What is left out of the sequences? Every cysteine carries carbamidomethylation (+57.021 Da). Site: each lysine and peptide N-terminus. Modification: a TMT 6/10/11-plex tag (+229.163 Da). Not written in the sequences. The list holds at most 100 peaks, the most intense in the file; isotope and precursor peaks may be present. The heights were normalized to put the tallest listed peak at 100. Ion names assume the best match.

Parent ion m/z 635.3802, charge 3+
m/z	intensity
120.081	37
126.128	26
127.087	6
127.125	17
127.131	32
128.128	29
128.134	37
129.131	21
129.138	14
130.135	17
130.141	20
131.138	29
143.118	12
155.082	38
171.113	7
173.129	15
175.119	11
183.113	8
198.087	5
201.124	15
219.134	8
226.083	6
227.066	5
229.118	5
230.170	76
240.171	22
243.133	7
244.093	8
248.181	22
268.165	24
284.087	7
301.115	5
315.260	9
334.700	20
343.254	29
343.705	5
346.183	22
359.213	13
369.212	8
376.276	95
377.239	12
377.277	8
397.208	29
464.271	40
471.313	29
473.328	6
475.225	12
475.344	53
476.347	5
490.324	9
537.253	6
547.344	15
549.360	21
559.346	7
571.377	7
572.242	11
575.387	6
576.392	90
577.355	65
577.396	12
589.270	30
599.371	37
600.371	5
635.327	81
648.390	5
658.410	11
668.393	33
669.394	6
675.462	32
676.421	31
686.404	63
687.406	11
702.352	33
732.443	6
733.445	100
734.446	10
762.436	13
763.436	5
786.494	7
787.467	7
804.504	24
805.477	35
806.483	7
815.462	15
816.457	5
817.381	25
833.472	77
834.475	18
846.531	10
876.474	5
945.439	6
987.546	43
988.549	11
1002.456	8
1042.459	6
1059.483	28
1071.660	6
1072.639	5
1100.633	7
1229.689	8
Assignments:
| m/z | ion |
|---|---|
| 120.081 | imm. F |
| 126.128 | reporter ion |
| 127.087 | internal PG-CO |
| 127.125 | reporter ion |
| 127.131 | reporter ion |
| 128.128 | reporter ion |
| 128.134 | reporter ion |
| 129.131 | reporter ion |
| 129.138 | reporter ion |
| 130.135 | reporter ion |
| 130.141 | reporter ion |
| 131.138 | reporter ion |
| 143.118 | internal GI-CO |
| 155.082 | internal PG |
| 171.113 | internal GI |
| 173.129 | internal VT-CO |
| 183.113 | internal VT-H2O |
| 201.124 | internal VT |
| 229.118 | internal EV |
| 230.170 | tag ion |
| 243.133 | internal IE |
| 268.165 | internal PGI |
| 315.260 | a1 |
| 343.254 | b1 |
| 376.276 | y1 |
| 377.277 | y1 M+1 |
| 397.208 | internal PGIE |
| 471.313 | b2 |
| 475.344 | y2 |
| 476.347 | y2 M+1 |
| 571.377 | a3 |
| 576.392 | y3 |
| 577.396 | y3 M+1 |
| 599.371 | b3 |
| 600.371 | b3 M+1 |
| 658.410 | a4 |
| 668.393 | b4-H2O |
| 669.394 | b4-H2O M+1 |
| 675.462 | y4 |
| 686.404 | b4 |
| 687.406 | b4 M+1 |
| 786.494 | y5-H2O |
| 804.504 | y5 |
| 805.477 | a5 |
| 806.483 | a5 M+1 |
| 815.462 | b5-H2O |
| 833.472 | b5 |
| 834.475 | b5 M+1 |
| 987.546 | b7 |
| 988.549 | b7 M+1 |
| 1071.660 | y8 |
| 1072.639 | a8 |
| 1100.633 | b8 |
Candidates, best first: {"LQQSFPGIEVTVK": 0.99}
Mods: only the fixed ones
Calculated monoisotopic mass: 1903.1184 Da
Error: +0.2 ppm
Explained intensity: 62%
Backbone bonds with an ion: 11 of 12
Species: Homo sapiens
Probable second peptide in the scan: FSLVGIGGQDLNEGNR, charge 3, m/z 635.67; its peaks: y1 175.119, y3 346.183, b2 464.271, y4 475.225, b3 577.355, y5 589.270, b4 676.421, y6 702.352, b5 733.445, y7 817.381, b6 846.531, y8 945.439, y9 1002.456, y10 1059.483

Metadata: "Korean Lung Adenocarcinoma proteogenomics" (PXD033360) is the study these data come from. The sample was taken from Homo sapiens. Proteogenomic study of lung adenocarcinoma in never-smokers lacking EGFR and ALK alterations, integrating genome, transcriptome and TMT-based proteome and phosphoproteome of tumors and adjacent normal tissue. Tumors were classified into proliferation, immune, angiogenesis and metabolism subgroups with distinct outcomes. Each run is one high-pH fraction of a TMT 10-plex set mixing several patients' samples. The sample: material: lung tissue; clinical group: never-smoker lung adenocarcinoma without EGFR or ALK alteration; extract: tryptic peptides, high-pH reversed-phase fraction, global proteome; fraction: 14. Cleaved with trypsin. The measurements used Q Exactive as the mass spectrometer and HCD for fragmentation.